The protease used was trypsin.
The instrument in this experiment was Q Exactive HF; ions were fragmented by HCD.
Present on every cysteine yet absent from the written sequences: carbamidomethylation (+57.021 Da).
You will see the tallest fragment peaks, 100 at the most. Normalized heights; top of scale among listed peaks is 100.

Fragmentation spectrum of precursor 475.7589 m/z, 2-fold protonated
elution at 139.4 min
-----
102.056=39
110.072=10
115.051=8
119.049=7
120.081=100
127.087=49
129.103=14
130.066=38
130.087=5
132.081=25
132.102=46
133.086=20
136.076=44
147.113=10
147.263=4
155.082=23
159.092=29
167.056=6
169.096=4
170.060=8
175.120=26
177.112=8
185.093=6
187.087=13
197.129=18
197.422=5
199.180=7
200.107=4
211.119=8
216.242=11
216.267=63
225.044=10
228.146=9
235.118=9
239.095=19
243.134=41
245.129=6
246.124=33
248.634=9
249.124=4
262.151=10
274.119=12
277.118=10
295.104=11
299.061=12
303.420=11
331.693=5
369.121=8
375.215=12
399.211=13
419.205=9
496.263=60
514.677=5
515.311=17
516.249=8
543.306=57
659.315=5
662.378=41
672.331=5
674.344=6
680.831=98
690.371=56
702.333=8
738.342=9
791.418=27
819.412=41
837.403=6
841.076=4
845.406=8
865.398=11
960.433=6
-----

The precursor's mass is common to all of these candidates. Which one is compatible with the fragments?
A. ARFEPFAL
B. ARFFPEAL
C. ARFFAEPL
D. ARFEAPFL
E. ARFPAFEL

ARFPAFEL (E).

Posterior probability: 0.98
Assigned peaks: y1+ at 132.102, b2+ at 228.146, b3+ at 375.215, b5+ at 543.306, b6+ at 690.371, b7+ at 819.412, y2-H2O+ at 243.134, b2-NH3+ at 211.119, a5+ at 515.311, a6+ at 662.378, a7+ at 791.418, immonium E at 102.056, immonium F at 120.081
Probable co-eluting peptide: GPSWDPFRDWYPHSR, 4+, precursor 476.47. Ions: b2+ at 155.082, y1+ at 175.120, y2+ at 262.151, y3+ at 399.211, y4+ at 496.263, y6+ at 845.406, y7+ at 960.433